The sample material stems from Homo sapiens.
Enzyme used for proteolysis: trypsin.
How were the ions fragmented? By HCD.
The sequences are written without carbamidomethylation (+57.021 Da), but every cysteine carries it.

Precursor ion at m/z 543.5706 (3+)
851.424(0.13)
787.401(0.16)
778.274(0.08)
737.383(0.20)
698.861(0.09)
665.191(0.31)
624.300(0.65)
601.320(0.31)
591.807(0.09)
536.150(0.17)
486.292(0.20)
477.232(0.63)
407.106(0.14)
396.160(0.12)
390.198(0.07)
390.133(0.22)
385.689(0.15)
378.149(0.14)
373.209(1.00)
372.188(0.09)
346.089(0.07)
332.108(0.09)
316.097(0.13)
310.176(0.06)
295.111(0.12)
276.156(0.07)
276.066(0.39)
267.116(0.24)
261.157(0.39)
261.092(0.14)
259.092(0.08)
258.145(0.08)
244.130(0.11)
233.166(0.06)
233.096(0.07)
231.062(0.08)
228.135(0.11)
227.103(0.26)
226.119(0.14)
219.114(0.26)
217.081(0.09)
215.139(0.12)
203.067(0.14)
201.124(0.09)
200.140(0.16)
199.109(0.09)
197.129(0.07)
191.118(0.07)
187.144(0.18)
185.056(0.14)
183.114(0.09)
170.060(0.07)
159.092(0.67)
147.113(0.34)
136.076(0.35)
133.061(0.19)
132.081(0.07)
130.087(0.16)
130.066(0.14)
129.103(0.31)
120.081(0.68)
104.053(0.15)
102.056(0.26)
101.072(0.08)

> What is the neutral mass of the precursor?
Using (m/z − 1.00728) × 3, the mass is 1627.690 Da.

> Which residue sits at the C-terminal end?
Lysine, K.

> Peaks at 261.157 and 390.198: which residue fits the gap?
The peaks are 129.041 apart, matching glutamate (E) with residue mass 129.043.

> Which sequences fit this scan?
  DCMEEINLFSENK	99%

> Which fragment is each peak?
147.113 y1; 261.157 y2; 390.198 y3; 477.232 y4; 624.300 y5; 737.383 y6; 851.424 y7; 276.066 b2; 407.106 b3; 536.150 b4; 665.191 b5; 778.274 b6; 129.103 y1-H2O; 130.087 y1-NH3; 244.130 y2-NH3; 372.188 y3-H2O; 390.133 internal MEE; 102.056 immonium E; 104.053 immonium M; 120.081 immonium F
Looks chimeric with: YMTISDEWDIPEK/3 at m/z 542.92, with 276.156 y2; 295.111 b2; 373.209 y3; 396.160 b3; 486.292 y4; 601.320 y5; 787.401 y6